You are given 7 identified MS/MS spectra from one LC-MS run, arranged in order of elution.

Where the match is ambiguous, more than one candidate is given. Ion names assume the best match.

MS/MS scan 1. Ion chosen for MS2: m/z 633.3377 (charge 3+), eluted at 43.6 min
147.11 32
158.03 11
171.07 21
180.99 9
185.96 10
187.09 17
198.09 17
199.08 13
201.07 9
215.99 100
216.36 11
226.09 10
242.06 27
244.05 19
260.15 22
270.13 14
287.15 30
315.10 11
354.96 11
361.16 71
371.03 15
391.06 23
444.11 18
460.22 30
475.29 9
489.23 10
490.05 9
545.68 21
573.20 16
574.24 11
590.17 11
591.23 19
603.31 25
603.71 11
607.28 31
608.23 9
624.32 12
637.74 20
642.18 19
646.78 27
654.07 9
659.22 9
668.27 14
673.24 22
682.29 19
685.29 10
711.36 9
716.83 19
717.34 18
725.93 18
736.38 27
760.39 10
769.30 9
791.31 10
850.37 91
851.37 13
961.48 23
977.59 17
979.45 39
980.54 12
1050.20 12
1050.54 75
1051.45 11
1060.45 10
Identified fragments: 242.06 -> b2, 361.16 -> y3, 489.23 -> b8^2+, 603.31 -> b10^2+, 624.32 -> b5, 646.78 -> b11^2+, 682.29 -> b12^2+, 711.36 -> b6, 725.93 -> b13^2+, 769.30 -> b14^2+, 977.59 -> b8, 1050.54 -> y10, 1051.45 -> y10 13C
Rank 1: LKIRISHELDSASSEVN, 0.99
Elemental formula: C80H136N24O29
Theoretical neutral mass: 1896.9905 Da
Bonds covered: 10 of 16

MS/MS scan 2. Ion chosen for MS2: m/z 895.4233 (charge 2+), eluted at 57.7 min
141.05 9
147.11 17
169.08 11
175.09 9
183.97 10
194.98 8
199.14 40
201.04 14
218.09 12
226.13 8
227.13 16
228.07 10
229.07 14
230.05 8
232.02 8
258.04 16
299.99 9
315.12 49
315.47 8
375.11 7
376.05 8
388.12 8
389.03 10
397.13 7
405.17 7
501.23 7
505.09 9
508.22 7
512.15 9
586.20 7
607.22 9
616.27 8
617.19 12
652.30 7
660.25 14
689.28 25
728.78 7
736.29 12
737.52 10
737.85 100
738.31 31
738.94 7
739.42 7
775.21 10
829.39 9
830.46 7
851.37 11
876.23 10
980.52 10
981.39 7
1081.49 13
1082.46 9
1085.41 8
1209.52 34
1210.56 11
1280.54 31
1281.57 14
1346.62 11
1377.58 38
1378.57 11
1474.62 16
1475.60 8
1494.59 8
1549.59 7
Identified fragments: 175.09 -> y1, 508.22 -> y4, 607.22 -> y5, 689.28 -> y13^2+, 728.78 -> y14-H2O^2+, 736.29 -> y6, 737.85 -> y14^2+, 851.37 -> y7, 980.52 -> y8, 981.39 -> y8 13C, 1081.49 -> y9, 1082.46 -> y9 13C, 1209.52 -> y11, 1210.56 -> y11 13C, 1280.54 -> y12, 1281.57 -> y12 13C, 1377.58 -> y13, 1378.57 -> y13 13C, 1474.62 -> y14, 1475.60 -> y14 13C
Rank 1: WEPPAGATEDEVLGYR, 0.99
Elemental formula: C80H116N20O27
Theoretical neutral mass: 1788.8319 Da
Bonds covered: 11 of 15

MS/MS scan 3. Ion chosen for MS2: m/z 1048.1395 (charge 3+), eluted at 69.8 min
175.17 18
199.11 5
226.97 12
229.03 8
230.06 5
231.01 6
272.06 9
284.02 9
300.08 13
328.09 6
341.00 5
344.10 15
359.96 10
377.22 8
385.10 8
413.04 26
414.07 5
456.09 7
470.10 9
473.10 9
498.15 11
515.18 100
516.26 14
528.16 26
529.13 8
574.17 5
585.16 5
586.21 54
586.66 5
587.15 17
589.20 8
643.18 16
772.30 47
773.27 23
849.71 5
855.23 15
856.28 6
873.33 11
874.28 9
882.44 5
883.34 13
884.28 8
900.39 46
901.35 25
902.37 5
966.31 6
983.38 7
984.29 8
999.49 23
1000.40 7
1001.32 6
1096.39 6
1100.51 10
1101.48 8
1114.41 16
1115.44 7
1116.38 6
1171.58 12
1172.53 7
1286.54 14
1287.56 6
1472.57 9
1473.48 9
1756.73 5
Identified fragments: 175.17 -> y1, 272.06 -> y2-H2O, 300.08 -> b3-NH3, 498.15 -> y4-NH3, 515.18 -> y4, 516.26 -> y4 13C, 528.16 -> b5-NH3, 529.13 -> b5-NH3 13C, 586.21 -> y5, 772.30 -> y6, 773.27 -> y6 13C, 849.71 -> y15^2+, 873.33 -> b8-NH3, 882.44 -> y7-H2O, 883.34 -> y7-NH3, 884.28 -> y7-NH3 13C, 900.39 -> y7, 901.35 -> y7 13C, 999.49 -> y8, 1100.51 -> y9, 1101.48 -> y9 13C, 1114.41 -> b10-NH3, 1115.44 -> b10-NH3 13C, 1171.58 -> y10, 1172.53 -> y10 13C, 1286.54 -> y11, 1287.56 -> y11 13C, 1472.57 -> y13, 1473.48 -> y13 13C
Rank 1: C[Carbamidomethyl]GVLDDETQLAGGAGPEGEDATVQWAPQDR, 0.90
Elemental formula: C130H200N38O51S
Theoretical neutral mass: 3141.3945 Da
Bonds covered: 11 of 29

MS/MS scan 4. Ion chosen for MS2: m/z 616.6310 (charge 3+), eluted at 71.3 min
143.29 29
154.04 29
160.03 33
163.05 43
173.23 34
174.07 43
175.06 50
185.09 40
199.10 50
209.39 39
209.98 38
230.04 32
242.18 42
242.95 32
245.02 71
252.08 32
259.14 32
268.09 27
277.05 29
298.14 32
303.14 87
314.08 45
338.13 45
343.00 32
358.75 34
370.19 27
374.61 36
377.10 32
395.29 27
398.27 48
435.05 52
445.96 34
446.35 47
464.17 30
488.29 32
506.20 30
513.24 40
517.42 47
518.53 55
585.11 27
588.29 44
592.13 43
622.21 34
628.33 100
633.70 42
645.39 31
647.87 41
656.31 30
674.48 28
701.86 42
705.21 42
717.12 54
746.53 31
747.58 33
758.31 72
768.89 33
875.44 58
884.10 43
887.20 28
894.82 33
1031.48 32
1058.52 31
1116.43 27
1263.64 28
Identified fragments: 175.06 -> y1, 230.04 -> b2, 445.96 -> b8^2+, 446.35 -> y4, 488.29 -> b4, 517.42 -> y5, 585.11 -> b5, 645.39 -> y6, 701.86 -> b13^2+, 758.31 -> y7, 1116.43 -> y11, 1263.64 -> y12
Rank 1: DNEEPFSAAEIQAALSR, 0.99
Elemental formula: C78H122N22O30
Theoretical neutral mass: 1846.8697 Da
Bonds covered: 10 of 16

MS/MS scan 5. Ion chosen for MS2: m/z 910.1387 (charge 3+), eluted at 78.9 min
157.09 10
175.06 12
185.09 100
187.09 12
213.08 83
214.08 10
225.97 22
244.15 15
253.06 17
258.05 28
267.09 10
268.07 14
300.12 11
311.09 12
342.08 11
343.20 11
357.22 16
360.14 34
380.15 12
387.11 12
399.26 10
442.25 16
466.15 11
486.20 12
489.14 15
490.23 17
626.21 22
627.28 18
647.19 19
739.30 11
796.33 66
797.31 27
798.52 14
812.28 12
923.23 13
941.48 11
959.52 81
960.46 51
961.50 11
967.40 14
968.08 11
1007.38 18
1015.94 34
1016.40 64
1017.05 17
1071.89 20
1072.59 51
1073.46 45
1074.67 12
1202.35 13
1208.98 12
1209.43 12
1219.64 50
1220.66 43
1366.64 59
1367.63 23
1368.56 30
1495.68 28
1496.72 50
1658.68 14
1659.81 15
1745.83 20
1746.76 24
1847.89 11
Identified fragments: 157.09 -> y1-H2O or b3^2+, 175.06 -> y1, 185.09 -> a2, 213.08 -> b2, 342.08 -> y3-H2O, 360.14 -> y3, 399.26 -> b4, 489.14 -> y4, 626.21 -> y5, 739.30 -> y6, 796.33 -> y7, 797.31 -> y7 13C, 941.48 -> y8-H2O, 959.52 -> y8, 960.46 -> y8 13C, 967.40 -> y16^2+ or b17^2+, 1007.38 -> y17-NH3^2+ or y17-H2O^2+, 1016.40 -> y17^2+, 1071.89 -> y18-NH3^2+ or y18-H2O^2+, 1072.59 -> y9, 1209.43 -> y21^2+, 1219.64 -> y10, 1220.66 -> y10 13C, 1366.64 -> y11, 1367.63 -> y11 13C, 1495.68 -> y12, 1658.68 -> y13, 1659.81 -> y13 13C, 1745.83 -> y14, 1746.76 -> y14 13C
Rank 1: VLVSGLEPSTSYEFFLYGLHEGKR, 0.99
Elemental formula: C127H190N30O37
Theoretical neutral mass: 2727.3908 Da
Bonds covered: 17 of 23

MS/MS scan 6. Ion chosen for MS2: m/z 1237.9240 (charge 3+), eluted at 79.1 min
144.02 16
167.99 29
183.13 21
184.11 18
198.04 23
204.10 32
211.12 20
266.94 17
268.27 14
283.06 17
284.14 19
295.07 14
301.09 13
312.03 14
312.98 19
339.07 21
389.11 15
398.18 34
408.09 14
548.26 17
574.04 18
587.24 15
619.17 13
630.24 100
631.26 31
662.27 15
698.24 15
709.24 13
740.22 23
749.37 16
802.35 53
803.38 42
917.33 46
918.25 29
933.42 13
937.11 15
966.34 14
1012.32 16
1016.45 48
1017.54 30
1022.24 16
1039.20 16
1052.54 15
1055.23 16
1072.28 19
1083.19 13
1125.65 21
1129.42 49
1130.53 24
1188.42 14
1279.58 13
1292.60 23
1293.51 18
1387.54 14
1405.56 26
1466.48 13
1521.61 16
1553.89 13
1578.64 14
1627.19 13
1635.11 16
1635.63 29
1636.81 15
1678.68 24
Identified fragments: 198.04 -> b3-H2O, 301.09 -> a4, 630.24 -> y6, 631.26 -> y6 13C, 802.35 -> y8, 917.33 -> y9, 918.25 -> y9 13C, 1016.45 -> y10, 1129.42 -> y11 or y21^2+, 1292.60 -> y12, 1293.51 -> y12 13C, 1387.54 -> y13-H2O, 1405.56 -> y13, 1466.48 -> y27^2+, 1635.63 -> y30^2+, 1678.68 -> y16
Rank 1: GTGLNPLQFDNPAELHVDDTGDIYIVDGDGGLNNR, 0.90
Elemental formula: C159H243N45O58
Theoretical neutral mass: 3710.7449 Da
Bonds covered: 9 of 34

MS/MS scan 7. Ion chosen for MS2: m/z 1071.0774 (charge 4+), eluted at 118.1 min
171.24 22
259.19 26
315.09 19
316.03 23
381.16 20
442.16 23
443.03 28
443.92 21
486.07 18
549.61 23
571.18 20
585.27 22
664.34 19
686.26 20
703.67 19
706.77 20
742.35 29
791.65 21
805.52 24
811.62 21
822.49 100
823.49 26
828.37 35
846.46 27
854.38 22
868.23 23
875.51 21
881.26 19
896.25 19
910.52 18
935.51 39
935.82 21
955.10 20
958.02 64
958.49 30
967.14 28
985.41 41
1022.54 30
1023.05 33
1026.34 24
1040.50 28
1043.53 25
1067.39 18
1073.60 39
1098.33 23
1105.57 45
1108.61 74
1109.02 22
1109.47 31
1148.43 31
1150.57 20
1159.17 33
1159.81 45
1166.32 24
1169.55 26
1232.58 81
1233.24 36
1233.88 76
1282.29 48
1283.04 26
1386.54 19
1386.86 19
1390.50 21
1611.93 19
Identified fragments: 171.24 -> b2, 442.16 -> y4, 585.27 -> b11^2+, 805.52 -> y8-NH3, 822.49 -> y8, 823.49 -> y8 13C, 935.51 -> y9, 958.02 -> y18^2+, 985.41 -> b9, 1022.54 -> y19^2+, 1073.60 -> y20^2+, 1098.33 -> b10, 1105.57 -> y11, 1108.61 -> y21^2+, 1159.17 -> y22^2+, 1169.55 -> b11, 1232.58 -> y23^2+, 1233.88 -> y12, 1282.29 -> y24^2+, 1611.93 -> y16
Rank 1: VADQAELEEIAFDSSLVFTATEFRPAPLQAVLPGLLGPLR, 0.90
Elemental formula: C196H310N48O59
Theoretical neutral mass: 4280.2733 Da
Bonds covered: 17 of 39

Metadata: For digestion, trypsin was used. Fragmentation method: HCD. Fragments were measured at unit resolution, so match them within 0.5 m/z.